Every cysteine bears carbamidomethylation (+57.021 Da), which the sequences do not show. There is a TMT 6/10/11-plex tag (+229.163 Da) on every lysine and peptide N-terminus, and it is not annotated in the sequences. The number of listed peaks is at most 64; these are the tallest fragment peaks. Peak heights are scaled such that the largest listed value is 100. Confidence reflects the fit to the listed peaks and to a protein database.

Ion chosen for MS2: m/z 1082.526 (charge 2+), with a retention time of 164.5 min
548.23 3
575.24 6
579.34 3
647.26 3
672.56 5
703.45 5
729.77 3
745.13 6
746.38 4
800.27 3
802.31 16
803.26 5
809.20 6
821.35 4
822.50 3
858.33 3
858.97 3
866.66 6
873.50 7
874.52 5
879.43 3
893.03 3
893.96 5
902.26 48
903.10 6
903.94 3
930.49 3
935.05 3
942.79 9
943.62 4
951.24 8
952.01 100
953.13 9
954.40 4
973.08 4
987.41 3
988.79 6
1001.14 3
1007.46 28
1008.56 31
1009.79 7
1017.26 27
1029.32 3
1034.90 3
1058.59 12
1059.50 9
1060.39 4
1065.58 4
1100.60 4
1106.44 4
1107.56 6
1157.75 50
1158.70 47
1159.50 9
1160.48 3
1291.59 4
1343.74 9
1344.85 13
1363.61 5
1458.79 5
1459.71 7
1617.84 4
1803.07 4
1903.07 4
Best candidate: AEASDVANAVWDGTDAVML
How sure: confident
Formula: C90[13C]4H147N22[15N]O33S | Monoisotopic mass: 2163.0357 Da | Matched intensity: 34% | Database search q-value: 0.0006 | Neutral mass: 2163.037 Da | Order taken from the database: A1-D5, G13-T14, D15-L19
Identified fragments:
548.23: y5
703.45: b5
802.31: b6
803.26: b6 M+1
821.35: y8
873.50: b7
874.52: b7 M+1
987.41: b8
1007.46: y9
1058.59: b9
1059.50: b9 M+1
1157.75: b10
1158.70: b10 M+1
1291.59: y12
1343.74: b11
1458.79: b12

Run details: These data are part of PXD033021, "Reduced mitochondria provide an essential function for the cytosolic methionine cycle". Biological source: Paratrimastix pyriformis. The sample: material: cells; tmt channels: differential centrifugation subcellular fractions (LOPIT). Protein cleavage by trypsin. These are CID spectra acquired on Orbitrap Fusion. Low-resolution MS/MS; allow 0.5 m/z on fragment masses.